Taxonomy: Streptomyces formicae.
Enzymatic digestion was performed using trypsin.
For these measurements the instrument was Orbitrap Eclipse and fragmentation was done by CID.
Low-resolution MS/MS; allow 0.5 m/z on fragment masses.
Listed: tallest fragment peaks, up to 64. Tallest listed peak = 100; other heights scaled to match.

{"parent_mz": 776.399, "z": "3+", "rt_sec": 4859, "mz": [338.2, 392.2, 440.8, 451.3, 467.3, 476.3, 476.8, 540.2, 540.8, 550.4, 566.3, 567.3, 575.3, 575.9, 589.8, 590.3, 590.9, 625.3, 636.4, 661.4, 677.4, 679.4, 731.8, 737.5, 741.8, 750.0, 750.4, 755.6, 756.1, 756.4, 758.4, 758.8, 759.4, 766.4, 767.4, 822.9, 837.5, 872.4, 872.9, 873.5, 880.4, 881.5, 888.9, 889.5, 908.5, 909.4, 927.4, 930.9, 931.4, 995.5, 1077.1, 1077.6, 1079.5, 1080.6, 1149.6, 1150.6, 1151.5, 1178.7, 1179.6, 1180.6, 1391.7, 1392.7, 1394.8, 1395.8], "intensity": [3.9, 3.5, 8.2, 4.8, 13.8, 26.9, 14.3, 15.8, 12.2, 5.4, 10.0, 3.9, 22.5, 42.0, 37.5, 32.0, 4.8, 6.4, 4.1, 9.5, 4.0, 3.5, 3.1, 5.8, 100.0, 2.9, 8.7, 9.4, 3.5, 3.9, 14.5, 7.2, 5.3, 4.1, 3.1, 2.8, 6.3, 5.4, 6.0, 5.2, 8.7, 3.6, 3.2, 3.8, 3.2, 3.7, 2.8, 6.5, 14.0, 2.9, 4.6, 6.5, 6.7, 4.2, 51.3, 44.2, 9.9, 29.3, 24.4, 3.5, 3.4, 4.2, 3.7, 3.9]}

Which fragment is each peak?
y2 +YR 338.2
y3 +E 467.3
y4 +V 566.3
y5 +L 679.4
y6 +S 766.4
y7 +A 837.5
y8 +A 908.5
y11 +PGS 1149.6
y11^2 575.3
b1 +[TMTpro]-S 392.2
b3 +PF 636.4
b5 +DE 880.4
b5^2 440.8
b6^2 +A 476.3
b7 +Q 1079.5
b7^2 540.2
b8 +V 1178.7
b8^2 589.8
b16^2 931.4
b18^2 +EY 1077.1
y5-H2O 661.4
y4 M+1 567.3
b7 M+1 1080.6
y11 M+1 1150.6
b8 M+1 1179.6

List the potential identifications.
[TMTpro]-SPFDEAQVPGSAASLVEYR (99%)